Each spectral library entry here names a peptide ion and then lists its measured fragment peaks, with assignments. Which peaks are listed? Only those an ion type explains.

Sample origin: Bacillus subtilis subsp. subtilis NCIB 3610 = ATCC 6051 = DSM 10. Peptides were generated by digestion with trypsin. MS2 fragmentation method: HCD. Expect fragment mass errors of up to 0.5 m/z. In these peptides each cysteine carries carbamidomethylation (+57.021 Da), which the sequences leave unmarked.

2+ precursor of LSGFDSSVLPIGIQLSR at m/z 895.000
201.2 4 b2
240.2 7 b3-H2O
258.1 4 b3
262.2 3 y2
375.2 4 y3
377.2 6 a4
486.2 2 y4-NH3
502.1 3 b5-H2O
503.2 9 y4
504.2 2 y4 13C
520.2 6 b5
589.2 3 b6-H2O
616.3 3 y5
617.3 1 y5 13C
673.3 12 y6
674.3 2 y6 13C
694.4 2 b7
775.3 6 b8-H2O
776.3 2 b8-H2O 13C
793.3 4 b8
866.5 4 y8-NH3
883.5 100 y8
884.6 21 y8 13C
906.6 2 b9
996.6 39 y9
997.7 11 y9 13C
1095.7 13 y10
1096.8 5 y10 13C
1182.7 11 y11
1183.7 4 y11 13C
Reliability: high, 99%

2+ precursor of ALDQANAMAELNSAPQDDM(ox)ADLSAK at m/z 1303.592
300.2 26 b3
305.2 100 y3
418.4 50 y4
428.3 36 b4
482.1 39 b5-NH3
499.2 88 b5
533.2 85 y5
596.2 44 b6-NH3
604.2 62 y6
613.3 40 b6
639.4 21 y12^2
667.2 87 b7-NH3
684.1 93 b7
685.2 35 b7 13C
751.2 34 y7
797.3 23 b8-H2O
798.2 48 b8-NH3
815.1 58 b8
866.2 51 y8
867.3 31 y8 13C
886.3 32 b9
981.5 48 y9
1015.3 38 b10
1110.4 23 b11-H2O
1111.4 54 b11-NH3
1128.6 29 b11
Reliability: high, 98%